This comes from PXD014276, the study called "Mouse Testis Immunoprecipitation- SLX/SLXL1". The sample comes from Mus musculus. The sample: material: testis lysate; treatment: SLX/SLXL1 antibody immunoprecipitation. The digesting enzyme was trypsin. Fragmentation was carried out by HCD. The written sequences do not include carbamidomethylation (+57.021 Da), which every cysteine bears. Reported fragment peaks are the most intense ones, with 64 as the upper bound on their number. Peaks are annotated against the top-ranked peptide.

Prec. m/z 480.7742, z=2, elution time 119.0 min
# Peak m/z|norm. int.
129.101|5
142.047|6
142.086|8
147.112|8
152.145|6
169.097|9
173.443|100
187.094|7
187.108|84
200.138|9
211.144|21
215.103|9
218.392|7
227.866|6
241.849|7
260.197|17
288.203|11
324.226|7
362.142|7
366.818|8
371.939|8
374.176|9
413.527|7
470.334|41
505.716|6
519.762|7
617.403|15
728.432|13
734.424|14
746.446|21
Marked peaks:
| m/z | ion |
|---|---|
| 129.101 | y1-H2O |
| 147.112 | y1 |
| 187.108 | a2 |
| 211.144 | internal-PL |
| 215.103 | b2 |
| 260.197 | y2 |
| 324.226 | internal-PLI |
| 470.334 | y4 |
| 617.403 | y5 |
| 728.432 | y6-H2O |
| 746.446 | y6 |
Rank 1: DVEFPLIK - 99%
Modifications: none; Calculated monoisotopic mass: 959.5328 Da; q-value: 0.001; Source protein: Dynein axonemal heavy chain 17 (Dnah17, Q69Z23)